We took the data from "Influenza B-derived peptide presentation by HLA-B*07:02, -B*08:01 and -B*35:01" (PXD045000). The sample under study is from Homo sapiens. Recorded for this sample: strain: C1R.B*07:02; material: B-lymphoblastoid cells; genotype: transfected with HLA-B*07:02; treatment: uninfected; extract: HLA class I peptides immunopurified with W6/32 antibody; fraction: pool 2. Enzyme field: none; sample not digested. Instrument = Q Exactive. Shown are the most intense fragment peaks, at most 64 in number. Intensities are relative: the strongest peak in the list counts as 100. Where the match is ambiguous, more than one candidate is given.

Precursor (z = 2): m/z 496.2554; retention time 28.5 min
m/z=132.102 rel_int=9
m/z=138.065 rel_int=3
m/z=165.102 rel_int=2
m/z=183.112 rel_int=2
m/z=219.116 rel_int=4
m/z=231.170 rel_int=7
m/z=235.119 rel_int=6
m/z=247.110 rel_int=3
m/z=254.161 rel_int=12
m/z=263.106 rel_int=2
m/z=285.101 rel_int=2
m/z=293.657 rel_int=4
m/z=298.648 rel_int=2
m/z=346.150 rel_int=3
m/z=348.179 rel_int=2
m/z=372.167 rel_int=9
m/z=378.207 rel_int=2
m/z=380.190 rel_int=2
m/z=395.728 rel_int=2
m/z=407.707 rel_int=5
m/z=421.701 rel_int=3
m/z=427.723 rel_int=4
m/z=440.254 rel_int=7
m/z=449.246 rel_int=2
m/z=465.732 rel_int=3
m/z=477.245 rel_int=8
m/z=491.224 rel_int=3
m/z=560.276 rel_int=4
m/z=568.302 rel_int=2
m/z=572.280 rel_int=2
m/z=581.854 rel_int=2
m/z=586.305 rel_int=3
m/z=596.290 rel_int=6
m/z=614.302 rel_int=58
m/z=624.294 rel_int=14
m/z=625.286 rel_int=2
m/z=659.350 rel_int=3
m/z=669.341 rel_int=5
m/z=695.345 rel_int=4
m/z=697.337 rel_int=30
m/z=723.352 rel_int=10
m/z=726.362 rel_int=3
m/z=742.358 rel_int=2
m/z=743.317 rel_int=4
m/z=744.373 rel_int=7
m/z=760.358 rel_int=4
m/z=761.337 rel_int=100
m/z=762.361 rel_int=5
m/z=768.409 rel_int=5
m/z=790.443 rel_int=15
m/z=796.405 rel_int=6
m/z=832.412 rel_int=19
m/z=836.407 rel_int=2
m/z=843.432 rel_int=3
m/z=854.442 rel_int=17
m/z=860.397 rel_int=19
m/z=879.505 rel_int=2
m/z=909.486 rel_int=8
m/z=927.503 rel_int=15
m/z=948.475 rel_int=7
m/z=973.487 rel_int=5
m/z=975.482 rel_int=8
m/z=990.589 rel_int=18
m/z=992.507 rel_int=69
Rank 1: HPELHM[Oxidation]VL
Assignment confidence: 99%
Mods: oxidation on M6
Theoretical neutral mass: 990.4957 Da
Mass error: +0.6 ppm
Bond coverage: 6 of 7
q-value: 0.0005
From protein: Tetratricopeptide repeat protein 19, mitochondrial (TTC19, Q6DKK2)
Taxon: Homo sapiens
Observed mass: 990.496 Da
Order not shown by the fragments: E3-L4
Peak identities:
y(1)	132.10
internal M[Oxidation]V-CO	219.12
y(2)	231.17
b(2)	235.12
internal M[Oxidation]V	247.11
internal HM[Oxidation]	285.10
b(5)-H2O++	298.65
b(3)-H2O	346.15
b(6)-H2O++	372.17
y(3)	378.21
internal ELH	380.19
y(7)-CH4SO++	395.73
b(7)-H2O++	421.70
y(7)++	427.72
b(4)	477.25
a(5)	586.31
b(5)-H2O	596.29
b(5)	614.30
b(6)-CH4SO	697.34
internal PELHM[Oxidation]V	723.35
b(6)	761.34
y(7)-CH4SO	790.44
b(7)-CH4SO	796.41
a(7)	832.41
y(7)	854.44
b(7)	860.40